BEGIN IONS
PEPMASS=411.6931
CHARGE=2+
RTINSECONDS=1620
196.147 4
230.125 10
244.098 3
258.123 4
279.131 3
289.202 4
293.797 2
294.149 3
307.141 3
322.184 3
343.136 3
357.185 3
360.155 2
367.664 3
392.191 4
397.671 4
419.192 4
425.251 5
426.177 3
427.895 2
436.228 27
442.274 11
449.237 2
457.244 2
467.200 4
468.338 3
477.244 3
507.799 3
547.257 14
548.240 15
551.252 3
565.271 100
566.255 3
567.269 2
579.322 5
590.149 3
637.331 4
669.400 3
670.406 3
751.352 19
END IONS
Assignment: AWEAAM[Oxidation]K (confidence 0.95)
Precursor mass error: -3.1 ppm
Backbone bonds with an ion: 4 of 6
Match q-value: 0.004
Protein's organism: Homo sapiens
Neutral mass: 821.372 Da
Order not fixed by the main ion series: M6-K7
Annotated peaks: 258.123: b2 | 294.149: y2 | 367.664: y6-NH3++ | 436.228: y4 | 547.257: y5-H2O | 548.240: y5-NH3 | 565.271: y5 | 751.352: y6

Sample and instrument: Sample origin: Homo sapiens. Sample details: material: esophagogastric junction tissue. Protease: trypsin. Instrument used: autoflex.